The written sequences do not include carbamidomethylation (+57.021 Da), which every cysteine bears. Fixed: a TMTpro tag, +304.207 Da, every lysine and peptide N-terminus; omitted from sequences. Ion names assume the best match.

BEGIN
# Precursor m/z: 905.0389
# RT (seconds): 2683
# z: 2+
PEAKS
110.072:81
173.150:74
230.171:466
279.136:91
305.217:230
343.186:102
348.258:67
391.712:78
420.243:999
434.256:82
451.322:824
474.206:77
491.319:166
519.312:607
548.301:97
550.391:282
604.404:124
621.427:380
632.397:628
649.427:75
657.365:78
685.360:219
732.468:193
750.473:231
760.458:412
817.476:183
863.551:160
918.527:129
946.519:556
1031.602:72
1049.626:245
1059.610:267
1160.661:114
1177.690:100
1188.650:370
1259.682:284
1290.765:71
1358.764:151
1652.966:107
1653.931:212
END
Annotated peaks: b1 (420.243), y1 (451.322), b3 (632.397), b2 (519.312), b6 (946.519), b4 (760.458), y3 (621.427), b8 (1188.650), b9 (1259.682), y2 (550.391), b7 (1059.610), y7 (1049.626), y4 (750.473), cleaved tag (305.217), y4-H2O (732.468), b5 (817.476), a2 (491.319), y5 (863.551), b10 (1358.764), a6 (918.527), a3 (604.404), y8-NH3 (1160.661), y8 (1177.690), y7-H2O (1031.602), y9 (1290.765)
Top hit: DVLQGELEAVK (confidence 0.99)
Modified residues: only the fixed ones
Molecular formula: C68[13C]14H139N15[15N]4O25
Precursor mass error: +5.1 ppm
Explained intensity: 80%
Bond coverage: 10 of 10
Source protein: C-Jun-amino-terminal kinase-interacting protein 4 (Spag9, Q58A65)
Protein's organism: Mus musculus
Neutral mass: 1808.063 Da
Order not shown by the fragments: none

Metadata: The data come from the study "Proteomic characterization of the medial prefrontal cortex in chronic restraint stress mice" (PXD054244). The sample material stems from Mus musculus. Sample conditions: material: medial prefrontal cortex. The peptides result from digestion with trypsin. Spectra were acquired on Orbitrap Fusion Lumos.